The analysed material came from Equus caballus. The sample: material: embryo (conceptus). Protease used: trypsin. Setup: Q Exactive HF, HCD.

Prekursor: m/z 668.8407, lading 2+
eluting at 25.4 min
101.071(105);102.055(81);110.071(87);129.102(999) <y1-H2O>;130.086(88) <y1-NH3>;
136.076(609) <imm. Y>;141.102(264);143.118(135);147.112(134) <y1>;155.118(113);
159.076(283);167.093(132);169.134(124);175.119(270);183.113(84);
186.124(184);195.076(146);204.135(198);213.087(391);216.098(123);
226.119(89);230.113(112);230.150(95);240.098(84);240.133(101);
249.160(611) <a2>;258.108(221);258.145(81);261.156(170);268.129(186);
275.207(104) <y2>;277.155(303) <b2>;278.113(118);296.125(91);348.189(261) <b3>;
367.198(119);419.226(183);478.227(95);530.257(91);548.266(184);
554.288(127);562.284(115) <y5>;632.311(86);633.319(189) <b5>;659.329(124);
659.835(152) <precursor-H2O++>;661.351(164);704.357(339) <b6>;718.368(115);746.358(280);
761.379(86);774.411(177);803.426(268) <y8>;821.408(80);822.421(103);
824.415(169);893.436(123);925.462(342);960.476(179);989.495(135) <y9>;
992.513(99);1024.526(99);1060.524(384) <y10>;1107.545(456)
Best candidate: YLAE[Carbamidomethyl]VAAGDDKK (confidence 0.75) or something unlisted (confidence 0.25)
Neutral mass: 1335.667 Da